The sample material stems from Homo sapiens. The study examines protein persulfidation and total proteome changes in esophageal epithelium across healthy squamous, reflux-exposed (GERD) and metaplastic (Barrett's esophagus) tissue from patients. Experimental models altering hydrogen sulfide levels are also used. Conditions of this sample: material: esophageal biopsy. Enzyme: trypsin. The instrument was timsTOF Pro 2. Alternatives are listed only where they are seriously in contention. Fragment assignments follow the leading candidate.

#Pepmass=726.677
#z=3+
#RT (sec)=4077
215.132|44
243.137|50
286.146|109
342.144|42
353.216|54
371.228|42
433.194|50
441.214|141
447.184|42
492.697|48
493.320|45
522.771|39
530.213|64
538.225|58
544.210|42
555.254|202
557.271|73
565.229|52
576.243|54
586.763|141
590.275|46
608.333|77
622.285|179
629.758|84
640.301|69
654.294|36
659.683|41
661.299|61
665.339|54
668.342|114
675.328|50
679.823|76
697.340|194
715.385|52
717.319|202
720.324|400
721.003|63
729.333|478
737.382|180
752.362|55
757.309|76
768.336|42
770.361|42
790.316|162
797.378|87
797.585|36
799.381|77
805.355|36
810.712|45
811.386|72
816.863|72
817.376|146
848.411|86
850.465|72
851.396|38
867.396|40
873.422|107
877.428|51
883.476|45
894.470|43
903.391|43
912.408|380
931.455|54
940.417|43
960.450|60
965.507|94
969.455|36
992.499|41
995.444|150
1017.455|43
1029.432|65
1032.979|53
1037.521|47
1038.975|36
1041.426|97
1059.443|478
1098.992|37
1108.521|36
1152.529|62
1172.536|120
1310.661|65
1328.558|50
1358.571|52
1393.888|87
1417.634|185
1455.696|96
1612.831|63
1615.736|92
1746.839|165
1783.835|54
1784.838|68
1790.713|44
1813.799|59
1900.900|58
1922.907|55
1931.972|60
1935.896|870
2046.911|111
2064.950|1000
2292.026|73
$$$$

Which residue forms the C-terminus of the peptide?
Lysine, symbol K.

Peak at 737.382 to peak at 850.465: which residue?
gap=113.083; residue=leucine or isoleucine (L/I); residue mass=113.084

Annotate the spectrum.
493.320 [y4] | 608.333 [y5] | 737.382 [y6] | 850.465 [y7] | 965.507 [y8] | 640.301 [y11++] | 752.362 [y13++] | 816.863 [y14++] | 873.422 [y15++] | 1935.896 [y16] | 2064.950 [y17] | 1032.979 [y17++] | 243.137 [b2] | 675.328 [b5] | 1328.558 [b11] | 1615.736 [y14-NH3] | 2046.911 [y17-H2O] | 441.214 [b7-H2O++] | 721.003 [p-NH3+++]

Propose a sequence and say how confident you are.
IEW(+3.99)LESHQDADIEDFKAK, 0.90

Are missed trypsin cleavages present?
1, after K16.

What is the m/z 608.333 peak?
The identity of the m/z 608.333 peak is y5: the last 5 residues (DFKAK), charge 1+.

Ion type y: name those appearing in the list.
y4, y5, y6, y7, y8, y11, y13, y14, y15, y16 and y17.

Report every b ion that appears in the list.
b2, b5 and b11.